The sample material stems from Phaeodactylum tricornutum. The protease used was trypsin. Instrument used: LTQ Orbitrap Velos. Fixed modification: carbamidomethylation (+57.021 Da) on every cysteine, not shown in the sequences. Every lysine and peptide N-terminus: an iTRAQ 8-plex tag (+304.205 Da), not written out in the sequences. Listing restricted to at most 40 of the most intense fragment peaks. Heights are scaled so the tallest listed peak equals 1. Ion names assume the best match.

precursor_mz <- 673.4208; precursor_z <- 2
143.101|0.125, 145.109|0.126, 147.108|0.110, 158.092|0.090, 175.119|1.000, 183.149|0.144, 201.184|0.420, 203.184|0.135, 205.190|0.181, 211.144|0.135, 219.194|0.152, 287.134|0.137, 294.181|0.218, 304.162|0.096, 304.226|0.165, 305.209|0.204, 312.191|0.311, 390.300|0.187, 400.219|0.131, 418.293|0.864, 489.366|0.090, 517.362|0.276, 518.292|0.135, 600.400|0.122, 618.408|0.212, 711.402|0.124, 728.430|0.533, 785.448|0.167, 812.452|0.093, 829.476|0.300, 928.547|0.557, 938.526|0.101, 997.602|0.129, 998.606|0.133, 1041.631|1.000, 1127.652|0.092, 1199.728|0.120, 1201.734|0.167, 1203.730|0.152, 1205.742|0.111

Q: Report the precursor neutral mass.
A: 1344.827 Da, obtained as 2 × (m/z − 1.00728).

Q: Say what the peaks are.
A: 175.12 (y1), 304.16 (y2), 518.29 (y4), 728.43 (y6), 829.48 (y7), 928.55 (y8), 418.29 (b1), 517.36 (b2), 618.41 (b3), 158.09 (y1-NH3), 287.13 (y2-NH3), 400.22 (y3-NH3), 711.40 (y6-NH3), 812.45 (y7-NH3), 600.40 (b3-H2O), 390.30 (a1), 489.37 (a2), 183.15 (PL-CO internal), 211.14 (PL internal), 294.18 (TPL-H2O internal), 312.19 (TPL internal)

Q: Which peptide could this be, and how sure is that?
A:
- LVTPLTLQ[Deamidated]R (confidence 99%)

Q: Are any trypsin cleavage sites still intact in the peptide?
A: No missed sites.

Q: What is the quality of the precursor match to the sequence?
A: m/z (calc) = 673.4215; error = -1.0 ppm.